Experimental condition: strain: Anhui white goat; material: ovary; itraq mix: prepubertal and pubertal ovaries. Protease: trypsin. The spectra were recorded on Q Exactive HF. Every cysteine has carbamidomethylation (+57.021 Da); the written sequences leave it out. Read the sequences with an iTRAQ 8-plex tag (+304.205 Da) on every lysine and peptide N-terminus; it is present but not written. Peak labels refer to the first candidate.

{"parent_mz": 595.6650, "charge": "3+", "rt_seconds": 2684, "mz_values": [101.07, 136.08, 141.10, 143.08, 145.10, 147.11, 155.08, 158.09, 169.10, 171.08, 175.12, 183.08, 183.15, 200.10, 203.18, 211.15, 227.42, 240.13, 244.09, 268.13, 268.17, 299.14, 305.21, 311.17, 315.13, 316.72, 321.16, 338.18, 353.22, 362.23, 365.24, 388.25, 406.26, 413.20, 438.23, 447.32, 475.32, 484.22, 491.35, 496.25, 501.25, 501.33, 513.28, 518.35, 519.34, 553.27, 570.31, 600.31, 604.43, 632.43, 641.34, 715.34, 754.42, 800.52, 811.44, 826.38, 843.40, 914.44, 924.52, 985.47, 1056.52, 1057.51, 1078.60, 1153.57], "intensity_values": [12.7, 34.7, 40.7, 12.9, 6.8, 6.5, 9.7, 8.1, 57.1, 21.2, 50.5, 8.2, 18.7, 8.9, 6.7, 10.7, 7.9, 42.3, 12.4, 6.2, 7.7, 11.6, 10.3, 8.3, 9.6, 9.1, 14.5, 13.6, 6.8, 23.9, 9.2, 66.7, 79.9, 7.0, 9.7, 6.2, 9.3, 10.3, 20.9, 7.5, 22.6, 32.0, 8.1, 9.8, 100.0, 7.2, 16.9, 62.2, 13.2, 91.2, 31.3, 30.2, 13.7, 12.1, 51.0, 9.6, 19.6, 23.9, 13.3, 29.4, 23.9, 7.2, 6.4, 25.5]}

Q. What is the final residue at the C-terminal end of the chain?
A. Arginine (R)

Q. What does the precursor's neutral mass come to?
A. Result 1783.973 Da; calc: (m/z − 1.00728) × 3.

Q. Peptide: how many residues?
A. The peptide has 13 residues.

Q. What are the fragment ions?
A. 101.07: Imm-Q | 136.08: Imm-Y | 141.10: internal-PA-CO | 143.08: internal-AA | 158.09: y1-NH3 | 169.10: internal-PA | 175.12: y1 | 183.15: internal-LP-CO | 200.10: internal-AQ | 211.15: internal-LP | 240.13: internal-PAA | 244.09: internal-QD | 311.17: internal-PAAA | 315.13: internal-AQD | 321.16: y2-NH3 | 338.18: y2 | 353.22: internal-LPAA | 406.26: b1 | 413.20: y6-H2O++ | 484.22: y3-NH3 | 491.35: a2 | 501.25: y3 | 501.33: b2-H2O | 519.34: b2 | 600.31: y4 | 604.43: a3 | 632.43: b3 | 715.34: y5 | 800.52: b5 | 826.38: y6-NH3 | 843.40: y6 | 914.44: y7 | 985.47: y8 | 1056.52: y9 | 1153.57: y10

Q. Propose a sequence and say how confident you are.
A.
  TILPAAAQDVYYR - 0.99

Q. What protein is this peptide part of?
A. Dolichyl-diphosphooligosaccharide--protein glycosyltransferase subunit 1 (A0A8C2RU68), residues 464 to 476; the same sequence is also encoded elsewhere (other genes: 2).

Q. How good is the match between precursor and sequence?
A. The error is -2.4 ppm relative to the theoretical m/z of 595.6665.